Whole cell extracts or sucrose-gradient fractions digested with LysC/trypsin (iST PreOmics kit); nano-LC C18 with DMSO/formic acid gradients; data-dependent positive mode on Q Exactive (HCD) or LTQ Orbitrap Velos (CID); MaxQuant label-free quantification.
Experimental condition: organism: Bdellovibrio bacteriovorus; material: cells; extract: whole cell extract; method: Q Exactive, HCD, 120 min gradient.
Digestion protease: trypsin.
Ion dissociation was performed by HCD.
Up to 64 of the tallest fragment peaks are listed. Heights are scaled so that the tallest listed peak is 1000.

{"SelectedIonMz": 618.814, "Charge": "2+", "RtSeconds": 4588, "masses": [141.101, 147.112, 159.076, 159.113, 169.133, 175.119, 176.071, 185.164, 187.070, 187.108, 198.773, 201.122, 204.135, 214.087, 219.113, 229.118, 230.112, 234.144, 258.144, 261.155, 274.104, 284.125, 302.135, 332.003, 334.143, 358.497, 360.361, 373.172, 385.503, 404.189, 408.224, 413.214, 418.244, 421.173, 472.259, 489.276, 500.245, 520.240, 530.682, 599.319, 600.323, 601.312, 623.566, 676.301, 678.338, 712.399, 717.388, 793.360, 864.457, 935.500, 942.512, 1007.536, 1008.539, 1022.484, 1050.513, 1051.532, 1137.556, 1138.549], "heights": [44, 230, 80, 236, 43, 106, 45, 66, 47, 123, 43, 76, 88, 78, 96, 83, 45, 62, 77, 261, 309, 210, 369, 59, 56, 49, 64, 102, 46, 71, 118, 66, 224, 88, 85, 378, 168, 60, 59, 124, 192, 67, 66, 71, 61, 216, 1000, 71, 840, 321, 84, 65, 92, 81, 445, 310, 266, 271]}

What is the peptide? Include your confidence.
{"VSDAFVEAGSVR": "99%"}

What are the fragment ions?
y1 at 175.119; y4 at 418.244; y5 at 489.276; y7 at 717.388; y8 at 864.457; y9 at 935.500; y10 at 1050.513; y11 at 1137.556; b2 at 187.108; b3 at 302.135; b4 at 373.172; b5 at 520.240; b3-H2O at 284.125; a2 at 159.113; DA-CO internal at 159.076; DA internal at 187.070; VE-CO internal at 201.122; AF internal at 219.113; VE internal at 229.118; SDA internal at 274.104; SDAF internal at 421.173; y11 isotope at 1138.549